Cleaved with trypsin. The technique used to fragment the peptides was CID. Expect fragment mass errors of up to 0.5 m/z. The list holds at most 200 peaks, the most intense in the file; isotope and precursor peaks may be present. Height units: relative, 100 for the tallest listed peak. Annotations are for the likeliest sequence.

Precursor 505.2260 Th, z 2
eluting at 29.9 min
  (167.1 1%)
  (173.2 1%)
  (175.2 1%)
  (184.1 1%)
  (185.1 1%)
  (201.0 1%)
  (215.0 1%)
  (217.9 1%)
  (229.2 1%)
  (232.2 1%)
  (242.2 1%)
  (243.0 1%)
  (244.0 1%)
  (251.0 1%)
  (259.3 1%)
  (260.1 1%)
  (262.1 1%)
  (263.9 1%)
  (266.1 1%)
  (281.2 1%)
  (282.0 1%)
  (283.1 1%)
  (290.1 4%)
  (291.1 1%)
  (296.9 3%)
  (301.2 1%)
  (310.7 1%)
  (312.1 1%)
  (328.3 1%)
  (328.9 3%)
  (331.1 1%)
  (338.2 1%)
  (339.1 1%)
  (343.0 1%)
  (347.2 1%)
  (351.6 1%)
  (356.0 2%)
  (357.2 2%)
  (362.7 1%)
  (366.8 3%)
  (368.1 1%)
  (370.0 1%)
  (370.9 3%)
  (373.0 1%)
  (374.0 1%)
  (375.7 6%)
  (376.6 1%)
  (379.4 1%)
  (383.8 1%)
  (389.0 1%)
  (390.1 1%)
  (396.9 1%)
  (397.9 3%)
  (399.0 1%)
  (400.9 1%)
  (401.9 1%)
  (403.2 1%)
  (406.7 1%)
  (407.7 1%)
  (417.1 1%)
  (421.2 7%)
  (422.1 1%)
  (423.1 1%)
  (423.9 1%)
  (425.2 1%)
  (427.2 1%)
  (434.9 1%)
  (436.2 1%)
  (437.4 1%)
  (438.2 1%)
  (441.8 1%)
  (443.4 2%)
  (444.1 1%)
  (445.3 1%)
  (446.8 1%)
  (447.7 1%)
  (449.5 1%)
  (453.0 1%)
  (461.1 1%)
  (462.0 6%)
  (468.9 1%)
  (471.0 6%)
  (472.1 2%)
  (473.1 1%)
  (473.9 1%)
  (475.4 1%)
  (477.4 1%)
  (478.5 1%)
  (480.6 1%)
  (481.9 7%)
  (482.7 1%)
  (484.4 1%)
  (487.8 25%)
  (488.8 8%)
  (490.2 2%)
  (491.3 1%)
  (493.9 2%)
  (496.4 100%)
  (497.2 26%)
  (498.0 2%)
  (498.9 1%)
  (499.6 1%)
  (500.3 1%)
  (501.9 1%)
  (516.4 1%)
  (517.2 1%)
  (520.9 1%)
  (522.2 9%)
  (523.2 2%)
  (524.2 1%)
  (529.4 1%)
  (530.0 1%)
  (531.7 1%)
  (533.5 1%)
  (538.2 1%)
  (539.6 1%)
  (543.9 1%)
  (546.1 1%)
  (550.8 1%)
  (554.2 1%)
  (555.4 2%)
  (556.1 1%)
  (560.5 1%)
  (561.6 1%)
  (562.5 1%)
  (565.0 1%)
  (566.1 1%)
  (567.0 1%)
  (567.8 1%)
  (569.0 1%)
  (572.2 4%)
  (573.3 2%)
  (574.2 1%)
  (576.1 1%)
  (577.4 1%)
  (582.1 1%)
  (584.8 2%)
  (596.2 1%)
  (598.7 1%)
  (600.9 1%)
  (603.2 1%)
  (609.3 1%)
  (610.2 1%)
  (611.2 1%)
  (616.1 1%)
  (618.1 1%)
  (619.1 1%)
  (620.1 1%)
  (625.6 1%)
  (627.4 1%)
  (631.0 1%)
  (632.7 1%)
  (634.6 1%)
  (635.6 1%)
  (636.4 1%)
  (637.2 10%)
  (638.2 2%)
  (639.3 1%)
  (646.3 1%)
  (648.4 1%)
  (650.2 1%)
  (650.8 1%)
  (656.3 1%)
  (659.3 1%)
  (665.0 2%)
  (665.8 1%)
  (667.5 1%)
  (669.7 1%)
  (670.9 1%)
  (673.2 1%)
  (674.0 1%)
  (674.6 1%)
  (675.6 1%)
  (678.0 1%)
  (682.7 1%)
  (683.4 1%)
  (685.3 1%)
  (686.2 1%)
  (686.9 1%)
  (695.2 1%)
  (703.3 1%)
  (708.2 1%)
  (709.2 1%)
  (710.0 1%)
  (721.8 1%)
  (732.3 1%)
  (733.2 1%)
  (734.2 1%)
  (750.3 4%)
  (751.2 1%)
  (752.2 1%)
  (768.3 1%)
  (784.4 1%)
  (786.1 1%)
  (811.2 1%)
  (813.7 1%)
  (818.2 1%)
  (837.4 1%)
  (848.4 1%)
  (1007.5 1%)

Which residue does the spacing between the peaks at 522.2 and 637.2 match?
The gap amounts to 115.0; the matching residue is aspartate (D) at residue mass 115.0.

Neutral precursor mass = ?
With 1.00728 as the proton mass, (m/z − 1.00728) × 2 = 1008.437 Da.

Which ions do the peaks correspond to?
* 290.1 = y(2) +DR
* 421.2 = y(3) +M
* 522.2 = y(4) +T
* 637.2 = y(5) +D
* 750.3 = y(6) +L
* 375.7 = y(6)(2+)
* 366.8 = y(6)-H2O(2+)
* 356.0 = b(3)-NH3
* 471.0 = b(4)-NH3
* 572.2 = b(5)-NH3
* 496.4 = precursor-H2O(2+)
* 422.1 = y(3) 13C
* 472.1 = b(4)-NH3 13C
* 523.2 = y(4) 13C
* 638.2 = y(5) 13C
* 751.2 = y(6) 13C

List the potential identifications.
QMLDTMDR
Estimated confidence: high
Other candidates: QMIDTMDR, very low
I/L variants: identical fragment masses.

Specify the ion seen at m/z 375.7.
The peak at m/z 375.7 is assigned to y(6)(2+), which represents the last 6 residues (LDTMDR), charge 2+.

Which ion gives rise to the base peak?
m/z 496.4 is assigned as precursor-H2O(2+), that is, the whole peptide after loss of water.